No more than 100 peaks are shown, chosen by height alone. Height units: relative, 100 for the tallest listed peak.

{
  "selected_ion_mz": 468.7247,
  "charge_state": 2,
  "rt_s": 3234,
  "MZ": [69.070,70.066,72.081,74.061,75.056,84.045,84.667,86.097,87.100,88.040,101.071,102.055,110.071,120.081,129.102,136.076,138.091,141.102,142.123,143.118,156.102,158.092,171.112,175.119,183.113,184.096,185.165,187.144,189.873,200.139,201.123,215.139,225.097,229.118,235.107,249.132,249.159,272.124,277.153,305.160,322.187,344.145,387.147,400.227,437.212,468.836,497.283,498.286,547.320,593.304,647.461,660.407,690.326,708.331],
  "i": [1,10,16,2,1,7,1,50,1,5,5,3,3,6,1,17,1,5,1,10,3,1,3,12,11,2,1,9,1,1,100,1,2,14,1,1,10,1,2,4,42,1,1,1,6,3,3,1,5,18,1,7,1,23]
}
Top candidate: DLDGVDFR
Estimated probability: 99%
Modified residues: none
Precursor mass error: -0.0 ppm
Share of listed intensity explained: 68%
Bonds covered: 5 of 7
Measured neutral mass: 935.435 Da
Residues the ladder does not order: D1-L2, G4-V5
Peak annotations: imm V (72.081), imm L/I (86.097), imm L/I M+1 (87.100), a1 (88.040), imm F (120.081), y1-17 (158.092), y1 (175.119), a2 (201.123), b2 (229.118), int(DGV) (272.124), y2-17 (305.160), y2 (322.187), b3 (344.145), y3 (437.212), y5 (593.304), y6-18 (690.326), y6 (708.331)

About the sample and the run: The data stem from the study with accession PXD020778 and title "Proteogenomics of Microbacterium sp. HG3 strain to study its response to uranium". This sample is of Microbacterium sp. origin. Sample conditions: strain: HG3. Digest: trypsin. Instrument for these spectra: Q Exactive HF.